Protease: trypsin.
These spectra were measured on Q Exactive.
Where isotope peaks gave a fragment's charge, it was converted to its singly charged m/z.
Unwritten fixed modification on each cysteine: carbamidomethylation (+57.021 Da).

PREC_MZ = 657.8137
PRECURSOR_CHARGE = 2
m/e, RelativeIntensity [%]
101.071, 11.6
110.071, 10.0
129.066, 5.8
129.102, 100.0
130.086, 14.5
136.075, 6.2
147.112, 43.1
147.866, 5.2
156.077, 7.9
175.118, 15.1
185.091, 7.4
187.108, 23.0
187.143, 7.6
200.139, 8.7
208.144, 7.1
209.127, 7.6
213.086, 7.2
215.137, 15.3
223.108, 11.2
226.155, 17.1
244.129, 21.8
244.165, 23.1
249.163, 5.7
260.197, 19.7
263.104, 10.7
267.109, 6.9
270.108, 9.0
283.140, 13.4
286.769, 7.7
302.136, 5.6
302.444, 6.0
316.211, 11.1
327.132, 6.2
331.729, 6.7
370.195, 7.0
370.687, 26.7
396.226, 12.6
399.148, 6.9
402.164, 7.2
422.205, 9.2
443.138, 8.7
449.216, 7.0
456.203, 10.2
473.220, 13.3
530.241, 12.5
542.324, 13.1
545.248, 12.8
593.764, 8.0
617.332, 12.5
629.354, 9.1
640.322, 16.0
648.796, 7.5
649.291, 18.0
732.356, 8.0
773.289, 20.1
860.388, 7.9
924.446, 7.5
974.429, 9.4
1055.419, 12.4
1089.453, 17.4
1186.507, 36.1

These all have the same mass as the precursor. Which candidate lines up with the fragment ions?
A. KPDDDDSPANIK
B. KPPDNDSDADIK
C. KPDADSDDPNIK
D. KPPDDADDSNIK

KPDDDDSPANIK, labeled A. Matched ions (b and y): 13 for A, 8 for B, 9 for C and 8 for D.

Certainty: near certain, 99%
Peak identities: 129.102 (y1-H2O), 130.086 (y1-NH3), 147.112 (y1), 208.144 (b2-H2O), 209.127 (b2-NH3), 226.155 (b2), 260.197 (y2), 283.140 (int PAN), 443.138 (int PDDD), 456.203 (b4), 542.324 (y5), 545.248 (y10++), 593.764 (y11++), 629.354 (y6), 648.796 (prec-H2O++), 649.291 (prec-NH3++), 773.289 (b7), 974.429 (y9), 1055.419 (b10), 1089.453 (y10), 1186.507 (y11)